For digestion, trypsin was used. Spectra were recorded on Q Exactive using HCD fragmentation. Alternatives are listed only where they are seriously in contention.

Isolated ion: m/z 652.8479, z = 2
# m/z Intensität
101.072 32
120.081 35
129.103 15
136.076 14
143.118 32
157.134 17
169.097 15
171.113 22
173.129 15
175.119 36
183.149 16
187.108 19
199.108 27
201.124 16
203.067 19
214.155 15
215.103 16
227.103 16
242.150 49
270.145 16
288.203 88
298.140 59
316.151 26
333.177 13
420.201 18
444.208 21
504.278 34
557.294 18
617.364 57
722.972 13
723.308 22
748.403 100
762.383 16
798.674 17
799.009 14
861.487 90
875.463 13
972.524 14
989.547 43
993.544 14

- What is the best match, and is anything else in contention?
  DSLQLMLTDLR
Estimated confidence: 99%
Could also be: none

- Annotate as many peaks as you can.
  748.403 y(6), 861.487 y(7), 288.203 y(2), 298.140 b(3)-H2O, 617.364 y(5), 242.150 int. LQ, 989.547 y(8), 175.119 y(1), 504.278 y(4), 101.072 imm(Q), 316.151 b(3), 444.208 b(4), 203.067 b(2), 557.294 b(5), 201.124 int. SL, 214.155 int. LQ-CO, 173.129 int. SL-CO, 972.524 y(8)-NH3

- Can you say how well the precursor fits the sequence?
  m/z calculated: 652.8476. Resulting error: +0.5 ppm.